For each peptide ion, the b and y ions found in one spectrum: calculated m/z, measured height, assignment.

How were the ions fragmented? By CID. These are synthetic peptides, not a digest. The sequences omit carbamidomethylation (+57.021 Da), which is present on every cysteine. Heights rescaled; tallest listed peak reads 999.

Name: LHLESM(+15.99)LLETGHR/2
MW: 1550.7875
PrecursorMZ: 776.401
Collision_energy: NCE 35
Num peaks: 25
251.15 419 b2
312.18 32 y2
364.23 387 b3
369.20 161 y3
470.25 548 y4
493.28 226 b4
530.27 32 y9^2
580.31 97 b5
599.29 516 y5
620.82 32 b11^2
651.33 387 y11^2
712.37 516 y6
719.86 999 y12^2
727.34 258 b6
825.46 322 y7
840.43 226 b7
953.51 322 b8
972.49 129 y8
1059.53 483 y9
1082.56 419 b9
1183.60 129 b10
1188.57 548 y10
1240.62 32 b11
1301.65 806 y11
1377.68 129 b12

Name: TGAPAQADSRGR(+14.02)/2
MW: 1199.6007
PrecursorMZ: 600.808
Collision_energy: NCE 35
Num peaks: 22
189.13 10 y1
230.11 30 b3
246.16 60 y2
327.17 20 b4
398.20 50 b5
402.26 20 y3
437.73 30 y8^2
478.23 320 b10^2
486.25 779 y9^2
489.29 999 y4
506.74 10 b11^2
521.77 180 y10^2
526.26 60 b6
550.28 50 y11^2
604.32 10 y5
675.35 40 y6
712.33 290 b8
803.41 30 y7
874.45 30 y8
955.46 70 b10
971.50 20 y9
1012.48 70 b11

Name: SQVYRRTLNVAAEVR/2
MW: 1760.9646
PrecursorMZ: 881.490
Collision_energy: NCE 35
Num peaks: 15
274.19 285 y2
634.33 428 b5
644.37 143 y6
680.38 71 b12^2
724.41 71 y12^2
744.90 928 b13^2
773.94 143 y13^2
790.43 143 b6
794.43 999 b14^2
972.55 357 y9
1118.61 71 b9
1128.65 214 y10
1359.75 143 b12
1488.79 428 b13
1587.86 143 b14

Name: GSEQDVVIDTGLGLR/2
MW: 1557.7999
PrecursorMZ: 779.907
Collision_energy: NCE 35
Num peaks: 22
288.20 20 y2
345.22 130 y3
402.16 30 b4
458.31 60 y4
515.33 190 y5
517.19 60 b5
616.26 549 b6
643.36 40 y12^2
707.88 30 y13^2
715.33 350 b7
731.40 619 y7
828.41 300 b8
844.49 829 y8
943.44 999 b9
1042.63 150 y10
1044.48 110 b10
1101.51 40 b11
1157.65 110 y11
1214.59 120 b12
1271.61 30 b13
1285.71 20 y12
1384.70 60 b14

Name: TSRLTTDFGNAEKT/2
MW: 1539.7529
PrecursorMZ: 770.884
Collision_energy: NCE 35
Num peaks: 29
248.16 70 y2
345.19 60 b3
377.20 30 y3
448.24 50 y4
458.27 40 b4
490.25 20 b9^2
491.73 20 y9^2
542.25 20 y10^2
547.27 40 b10^2
559.32 110 b5
562.28 40 y5
582.79 210 b11^2
598.79 20 y11^2
619.30 70 y6
647.31 220 b12^2
660.37 120 b6
676.84 80 y12^2
711.35 290 b13^2
720.36 270 y13^2
775.39 270 b7
881.40 50 y8
922.46 260 b8
979.48 80 b9
982.45 60 y9
1083.50 40 y10
1093.53 210 b10
1164.56 380 b11
1196.58 50 y11
1293.61 999 b12

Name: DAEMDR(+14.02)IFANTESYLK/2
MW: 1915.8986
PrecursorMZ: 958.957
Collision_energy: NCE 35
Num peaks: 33
316.11 20 b3
423.26 50 y3
447.15 10 b4
463.23 10 y8^2
510.29 160 y4
589.27 10 b10^2
593.31 20 y10^2
639.33 70 y5
678.37 230 y11^2
704.31 20 b12^2
732.30 40 b6
735.88 20 y12^2
740.38 60 y6
747.83 20 b13^2
801.40 230 y13^2
829.36 30 b14^2
845.38 160 b7
854.43 60 y7
865.92 30 y14^2
885.90 30 b15^2
901.44 999 y15^2
925.46 100 y8
992.45 180 b8
1063.49 190 b9
1072.53 90 y9
1177.53 170 b10
1185.61 60 y10
1278.58 70 b11
1355.73 20 y11
1407.62 260 b12
1494.65 110 b13
1657.72 140 b14
1770.80 170 b15

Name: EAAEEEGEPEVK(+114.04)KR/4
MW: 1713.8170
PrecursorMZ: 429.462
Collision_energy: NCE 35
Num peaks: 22
201.09 50 b2
215.48 10 y4^3
272.12 20 b3
290.84 110 y6^3
303.21 30 y2
322.71 30 y4^2
352.86 130 y8^3
387.24 20 y5^2
395.88 120 y9^3
401.17 50 b4
435.76 470 y6^2
438.89 80 y10^3
481.91 70 y11^3
500.28 100 y7^2
505.59 80 y12^3
514.24 10 b13^3
528.79 999 y8^2
530.21 180 b5
545.35 50 y3
593.31 150 y9^2
644.42 20 y4
659.25 30 b6

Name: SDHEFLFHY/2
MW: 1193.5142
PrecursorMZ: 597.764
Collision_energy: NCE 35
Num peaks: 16
182.08 20 y1
319.14 200 y2
340.13 90 b3
466.21 130 y3
469.17 150 b4
496.73 999 y7^2
507.23 769 b8^2
554.25 40 y8^2
579.29 210 y4
616.24 90 b5
726.36 250 y5
729.32 140 b6
855.40 220 y6
876.39 340 b7
992.46 20 y7
1013.45 40 b8

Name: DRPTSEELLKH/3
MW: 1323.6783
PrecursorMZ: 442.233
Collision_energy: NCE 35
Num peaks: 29
136.57 147 b2^2
156.08 734 y1
185.10 29 b3^2
199.13 147 y3^2
255.67 558 y4^2
272.14 500 b2
284.17 176 y2
320.19 470 y5^2
343.66 705 b6^2
369.19 88 b3
384.72 235 y6^2
397.26 999 y3
408.18 235 b7^2
428.23 352 y7^2
464.72 147 b8^2
470.24 411 b4
478.76 59 y8^2
510.34 617 y4
521.26 88 b9^2
527.28 264 y9^2
557.27 558 b5
585.31 118 b10^2
605.33 29 y10^2
639.38 411 y5
686.31 970 b6
768.43 88 y6
815.35 646 b7
928.44 147 b8
1041.52 323 b9